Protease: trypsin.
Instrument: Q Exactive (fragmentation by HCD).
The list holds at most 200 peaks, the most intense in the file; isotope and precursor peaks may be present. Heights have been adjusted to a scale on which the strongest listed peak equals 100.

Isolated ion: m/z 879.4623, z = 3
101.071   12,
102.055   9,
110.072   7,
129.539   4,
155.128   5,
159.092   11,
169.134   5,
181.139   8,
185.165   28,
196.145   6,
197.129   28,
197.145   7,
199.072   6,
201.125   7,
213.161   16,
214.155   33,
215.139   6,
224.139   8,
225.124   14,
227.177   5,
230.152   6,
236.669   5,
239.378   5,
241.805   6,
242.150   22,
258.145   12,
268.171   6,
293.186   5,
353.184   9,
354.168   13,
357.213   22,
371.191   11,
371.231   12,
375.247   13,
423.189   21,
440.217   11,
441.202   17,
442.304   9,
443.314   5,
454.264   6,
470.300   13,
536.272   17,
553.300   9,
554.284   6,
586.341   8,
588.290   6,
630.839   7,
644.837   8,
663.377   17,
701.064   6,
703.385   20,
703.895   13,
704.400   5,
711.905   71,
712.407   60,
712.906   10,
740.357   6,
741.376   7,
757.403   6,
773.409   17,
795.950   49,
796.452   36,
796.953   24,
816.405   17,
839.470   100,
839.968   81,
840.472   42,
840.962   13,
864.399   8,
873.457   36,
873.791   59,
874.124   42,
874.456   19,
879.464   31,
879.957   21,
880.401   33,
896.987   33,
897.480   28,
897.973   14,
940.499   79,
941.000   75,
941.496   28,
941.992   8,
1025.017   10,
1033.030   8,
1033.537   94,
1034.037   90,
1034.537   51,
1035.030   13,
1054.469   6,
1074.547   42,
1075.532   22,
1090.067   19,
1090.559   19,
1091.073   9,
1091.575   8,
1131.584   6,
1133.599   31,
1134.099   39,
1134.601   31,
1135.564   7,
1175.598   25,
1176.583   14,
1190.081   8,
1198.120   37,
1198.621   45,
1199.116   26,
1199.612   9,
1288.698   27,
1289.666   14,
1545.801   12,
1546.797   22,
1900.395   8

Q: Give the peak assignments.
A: [(101.071, "a_1"), (102.055, "imm. E"), (159.092, "imm. W"), (181.139, "y_1"), (201.125, "int SL"), (214.155, "a_2"), (224.139, "b_2-H2O"), (225.124, "b_2-NH3"), (242.150, "b_2"), (353.184, "b_3-H2O"), (354.168, "b_3-NH3"), (371.191, "b_3"), (375.247, "y_3"), (440.217, "b_4-H2O"), (441.202, "b_4-NH3"), (553.300, "b_5-H2O"), (554.284, "b_5-NH3"), (586.341, "y_11^2"), (663.377, "y_13^2"), (703.385, "y_14-NH3^2"), (711.905, "y_14^2"), (712.407, "y_14^2 13C"), (712.906, "y_14^2 13C2"), (740.357, "b_6-NH3"), (757.403, "b_6"), (795.950, "y_16^2"), (796.452, "y_16^2 13C"), (796.953, "y_16^2 13C2"), (839.470, "y_17^2"), (839.968, "y_17^2 13C"), (840.472, "y_17^2 13C2"), (873.457, "precursor-H2O^3"), (873.791, "precursor-H2O^3 13C"), (874.124, "precursor-H2O^3 13C2"), (874.456, "precursor-H2O^3 13C3"), (879.464, "precursor^3"), (896.987, "y_18^2"), (940.499, "y_19^2"), (941.000, "y_19^2 13C"), (941.496, "y_19^2 13C2"), (941.992, "y_19^2 13C3"), (1025.017, "y_20-NH3^2"), (1033.537, "y_20^2"), (1034.037, "y_20^2 13C"), (1034.537, "y_20^2 13C2"), (1035.030, "y_20^2 13C3"), (1090.067, "y_21^2"), (1131.584, "b_22^2"), (1133.599, "y_22^2"), (1134.099, "y_22^2 13C"), (1134.601, "y_22^2 13C2"), (1198.120, "y_23^2"), (1198.621, "y_23^2 13C"), (1199.116, "y_23^2 13C2"), (1199.612, "y_23^2 13C3")]

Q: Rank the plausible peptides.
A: QLESLWSDSPAPPGPQAGPPSR[+6.0201]PPR[+6.0201] (confidence 99%)

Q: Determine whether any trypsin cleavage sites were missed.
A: No missed cleavages.

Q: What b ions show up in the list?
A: b2, b3, b6 and b22.